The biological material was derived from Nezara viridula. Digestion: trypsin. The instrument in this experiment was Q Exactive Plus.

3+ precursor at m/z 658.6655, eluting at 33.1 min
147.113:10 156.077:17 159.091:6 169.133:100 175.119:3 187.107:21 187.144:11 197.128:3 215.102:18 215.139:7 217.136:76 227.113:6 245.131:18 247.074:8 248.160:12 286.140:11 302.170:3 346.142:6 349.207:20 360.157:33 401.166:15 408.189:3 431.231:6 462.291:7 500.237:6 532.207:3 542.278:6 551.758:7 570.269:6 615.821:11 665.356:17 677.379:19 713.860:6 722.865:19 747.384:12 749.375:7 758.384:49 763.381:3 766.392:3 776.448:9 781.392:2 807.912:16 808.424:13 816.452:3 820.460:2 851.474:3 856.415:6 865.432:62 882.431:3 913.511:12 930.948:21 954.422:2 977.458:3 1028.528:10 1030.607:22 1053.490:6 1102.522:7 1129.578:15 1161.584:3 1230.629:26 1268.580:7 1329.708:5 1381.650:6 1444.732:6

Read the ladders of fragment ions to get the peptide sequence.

Charge 3+ and m/z 658.6655 put the neutral mass of the precursor at 1972.975 Da.

y ladder, read from the C-terminal end, beginning with water plus a proton (19.018):
y1 147.113: +128.095 = K
y2 248.160: +101.047 = T
y3 349.207: +101.047 = T
y4 462.291: +113.084 = L/I
y6 677.379: +215.088 = a gap that may be N + T, or Q + S (this step gives no order)
y7 776.448: +99.069 = V
y8 913.511: +137.063 = H
y9 1028.528: +115.017 = D
y10 1129.578: +101.050 = T
y11 1230.629: +101.051 = T
y12 1329.708: +99.079 = V
y13 1444.732: +115.024 = D
Whole peptide (MH+) minus the last y ion: 529.25 = residues left unassigned

b fragments, read from the N-terminus, starting with one proton (1.007):
b2 245.131: +244.124 = a gap that may be F + P, or L/I + M (this step gives no order)
b3 360.157: +115.026 = D

From b 360.157, y 1444.732 and the neutral mass: 170.10 = a gap that may be A + V, or G + L/I (this step gives no order)

From these steps alone: [244.124 Da]D[170.10 Da]DVTTDHV[215.088 Da]LTTK. Each L may be isoleucine.

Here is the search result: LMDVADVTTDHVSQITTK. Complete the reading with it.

244.124 Da is LM, whose residues add up to 244.125.
170.10 Da is VA, whose residues add up to 170.106.
215.088 Da is SQ, whose residues add up to 215.091.
Peptide mass: 1972.978 Da (calculated).

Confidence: 99%
Marked peaks: 147.11 (y1) | 187.11 (int. VS) | 187.14 (int. IT-CO) | 197.13 (int. IT-H2O) | 215.10 (int. DV) | 215.14 (int. IT) | 217.14 (a2) | 245.13 (b2) | 247.07 (int. MD) | 248.16 (y2) | 286.14 (int. DVA) | 302.17 (int. VTT) | 346.14 (int. MDV) | 349.21 (y3) | 360.16 (b3) | 401.17 (int. DVAD) | 462.29 (y4) | 615.82 (y11²⁺) | 665.36 (y12²⁺) | 677.38 (y6) | 713.86 (y13-H2O²⁺) | 722.87 (y13²⁺) | 749.38 (y14-H2O²⁺) | 758.38 (y14²⁺) | 776.45 (y7) | 807.91 (y15²⁺) | 865.43 (y16²⁺) | 913.51 (y8) | 930.95 (y17²⁺) | 1028.53 (y9) | 1129.58 (y10) | 1230.63 (y11) | 1329.71 (y12) | 1444.73 (y13)